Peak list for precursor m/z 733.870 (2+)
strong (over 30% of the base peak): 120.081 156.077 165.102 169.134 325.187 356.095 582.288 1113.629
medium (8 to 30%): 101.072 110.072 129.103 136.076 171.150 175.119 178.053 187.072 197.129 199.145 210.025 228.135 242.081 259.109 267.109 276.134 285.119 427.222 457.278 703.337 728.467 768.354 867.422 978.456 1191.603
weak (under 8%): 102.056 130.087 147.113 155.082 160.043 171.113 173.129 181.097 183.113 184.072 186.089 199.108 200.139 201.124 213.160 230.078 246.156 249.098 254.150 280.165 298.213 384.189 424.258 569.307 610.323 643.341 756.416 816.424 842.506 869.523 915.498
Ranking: {"FQPVQVGEPTVEH": "99%"}
PTMs: none | Molecular formula: C66H99N17O21 | Monoisotopic mass: 1465.7201 Da | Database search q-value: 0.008 | Source protein: ATP-dependent Clp protease ATP-binding subunit ClpC1 (clpC1, A0R574) | Protein positions: 342-354 | Specificity: one end was not made by the enzyme | Residues whose order the peaks leave open: F1-Q2, P3-Q5, G7-E8, P9-T10
Peaks accounted for:
| m/z | ion |
|---|---|
| 156.077 | y1 +H |
| 285.119 | y2 +E |
| 384.189 | y3 +V |
| 582.288 | y5 +PT |
| 768.354 | y7 +GE |
| 867.422 | y8 +V |
| 1191.603 | y11 +PVQ |
| 276.134 | b2 +FQ |
| 267.109 | y2-H2O |
| 978.456 | y9-NH3 |
| 259.109 | b2-NH3 |
| 325.187 | int. QPV |
| 424.258 | int. PVQV |
| 427.222 | int. EPTV |
| 610.323 | int. PVQVGE |
| 101.072 | immonium Q |
| 102.056 | immonium E |
| 110.072 | immonium H |
| 120.081 | immonium F |

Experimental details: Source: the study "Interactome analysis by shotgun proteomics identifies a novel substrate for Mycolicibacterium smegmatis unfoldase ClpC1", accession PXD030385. This sample is of Mycolicibacterium smegmatis MC2 155 origin. Experimental condition: strain: MC2155; treatment: anti-FLAG co-immunoprecipitation. The peptides result from digestion with trypsin. Instrument used: Q Exactive.